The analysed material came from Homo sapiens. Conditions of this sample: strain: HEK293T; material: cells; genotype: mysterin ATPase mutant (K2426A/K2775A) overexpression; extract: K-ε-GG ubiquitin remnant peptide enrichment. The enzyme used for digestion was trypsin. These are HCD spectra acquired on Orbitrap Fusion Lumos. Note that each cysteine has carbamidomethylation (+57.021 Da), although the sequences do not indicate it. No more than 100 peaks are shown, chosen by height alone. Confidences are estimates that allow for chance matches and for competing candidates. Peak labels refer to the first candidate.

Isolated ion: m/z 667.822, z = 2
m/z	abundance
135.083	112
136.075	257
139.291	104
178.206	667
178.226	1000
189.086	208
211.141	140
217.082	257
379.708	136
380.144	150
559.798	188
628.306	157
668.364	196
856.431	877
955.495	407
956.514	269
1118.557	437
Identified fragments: 136.075: Imm-Y, 189.086: a2, 217.082: b2, 380.144: b3, 856.431: y5, 955.495: y6, 1118.557: y7
Top hit: SEYVEK[GG]FYR
Estimated probability: 0.90
Modified residues: a diglycine remnant of ubiquitin on K6; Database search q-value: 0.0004; Protein match: DNA repair protein RAD50 (RAD50, Q92878); Position in protein: 1280-1288